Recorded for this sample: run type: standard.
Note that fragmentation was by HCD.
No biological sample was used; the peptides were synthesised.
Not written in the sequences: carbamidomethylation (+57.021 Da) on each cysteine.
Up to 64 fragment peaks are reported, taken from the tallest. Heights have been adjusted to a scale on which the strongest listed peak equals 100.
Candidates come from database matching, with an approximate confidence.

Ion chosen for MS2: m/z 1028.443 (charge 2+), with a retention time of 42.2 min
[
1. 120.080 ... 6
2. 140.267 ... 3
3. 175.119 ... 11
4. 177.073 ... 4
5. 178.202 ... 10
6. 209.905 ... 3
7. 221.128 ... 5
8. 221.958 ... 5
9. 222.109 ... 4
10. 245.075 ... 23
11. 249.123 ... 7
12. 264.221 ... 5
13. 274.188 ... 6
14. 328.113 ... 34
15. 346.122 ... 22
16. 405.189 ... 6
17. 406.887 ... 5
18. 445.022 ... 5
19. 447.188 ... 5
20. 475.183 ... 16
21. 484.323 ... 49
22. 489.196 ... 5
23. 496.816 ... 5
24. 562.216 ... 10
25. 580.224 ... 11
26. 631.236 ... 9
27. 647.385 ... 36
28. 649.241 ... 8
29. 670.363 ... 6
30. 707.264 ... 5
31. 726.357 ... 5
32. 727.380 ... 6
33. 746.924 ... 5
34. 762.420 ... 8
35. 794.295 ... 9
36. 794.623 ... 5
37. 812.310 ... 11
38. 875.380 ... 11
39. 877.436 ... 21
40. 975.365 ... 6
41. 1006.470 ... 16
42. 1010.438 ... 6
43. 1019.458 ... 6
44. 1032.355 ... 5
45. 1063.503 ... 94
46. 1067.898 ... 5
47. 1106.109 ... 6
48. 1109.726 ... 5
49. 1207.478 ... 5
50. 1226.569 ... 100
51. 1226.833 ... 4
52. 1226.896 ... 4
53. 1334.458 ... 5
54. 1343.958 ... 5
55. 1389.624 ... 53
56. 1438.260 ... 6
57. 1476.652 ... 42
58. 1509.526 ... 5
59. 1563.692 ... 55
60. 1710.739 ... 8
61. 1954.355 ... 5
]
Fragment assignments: 175.12: y1; 274.19: y2; 484.32: y4; 647.39: y5; 762.42: y6; 877.44: y7; 1006.47: y8; 1063.50: y9; 1226.57: y10; 1389.62: y11; 1476.65: y12; 1563.69: y13; 1710.74: y14; 245.08: b2; 346.12: b3; 580.22: b5; 328.11: b3-H2O; 475.18: b4-H2O; 562.22: b5-H2O; 649.24: b6-H2O; 812.31: b7-H2O; 975.37: b8-H2O; 221.13: int TF-CO; 249.12: int TF; 120.08: F immonium
Candidate: DETFSSYYGEDDYPIVR
Estimated probability: 0.99
Modifications: none; Matched intensity: 77%; Residues the ladder does not order: D1-E2, P14-I15